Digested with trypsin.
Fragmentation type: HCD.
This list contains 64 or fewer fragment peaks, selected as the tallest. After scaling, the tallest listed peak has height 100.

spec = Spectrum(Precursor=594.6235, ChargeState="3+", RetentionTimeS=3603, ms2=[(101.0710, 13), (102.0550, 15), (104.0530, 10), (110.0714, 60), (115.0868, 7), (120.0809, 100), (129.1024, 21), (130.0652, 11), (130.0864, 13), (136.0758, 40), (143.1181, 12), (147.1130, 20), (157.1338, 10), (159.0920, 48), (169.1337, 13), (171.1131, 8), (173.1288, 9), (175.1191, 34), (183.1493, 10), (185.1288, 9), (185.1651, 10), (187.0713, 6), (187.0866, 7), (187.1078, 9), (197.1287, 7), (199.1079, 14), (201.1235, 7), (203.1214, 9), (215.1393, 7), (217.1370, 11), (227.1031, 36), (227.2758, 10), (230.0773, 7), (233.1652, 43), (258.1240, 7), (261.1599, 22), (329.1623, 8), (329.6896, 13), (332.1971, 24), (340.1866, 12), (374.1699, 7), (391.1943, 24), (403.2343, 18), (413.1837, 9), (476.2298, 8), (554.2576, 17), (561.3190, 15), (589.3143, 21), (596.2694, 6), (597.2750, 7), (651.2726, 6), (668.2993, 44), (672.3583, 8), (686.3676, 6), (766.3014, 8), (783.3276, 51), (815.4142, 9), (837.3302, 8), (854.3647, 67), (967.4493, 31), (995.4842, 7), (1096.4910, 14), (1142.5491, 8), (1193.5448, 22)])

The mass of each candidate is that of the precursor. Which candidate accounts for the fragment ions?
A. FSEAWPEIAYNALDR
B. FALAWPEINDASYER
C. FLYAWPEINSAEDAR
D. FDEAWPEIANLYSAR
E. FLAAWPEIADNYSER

Candidate E, FLAAWPEIADNYSER.

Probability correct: 0.99
Assignments: 120.0809 = immonium F, 854.3647 = y7, 783.3276 = y6, 159.0920 = immonium W, 668.2993 = y5, 233.1652 = a2, 136.0758 = immonium Y, 227.1031 = int(PE), 175.1191 = y1, 967.4493 = y8, 391.1943 = y3, 332.1971 = b3, 261.1599 = b2, 1193.5448 = y10, 589.3143 = b5, 403.2343 = b4, 554.2576 = y4, 561.3190 = a5, 102.0550 = immonium E, 199.1079 = int(PE-CO), 1096.4910 = y9, 340.1866 = int(PEI), 157.1338 = int(LA-CO), 185.1288 = int(LA), 413.1837 = int(WPE), 815.4142 = b7, 766.3014 = y6-NH3, 329.1623 = int(AAW), 837.3302 = y7-NH3, 597.2750 = y10²⁺, 374.1699 = y3-NH3, 230.0773 = int(DN), 258.1240 = int(AW), 686.3676 = b6, 187.0713 = int(AD), 651.2726 = y5-NH3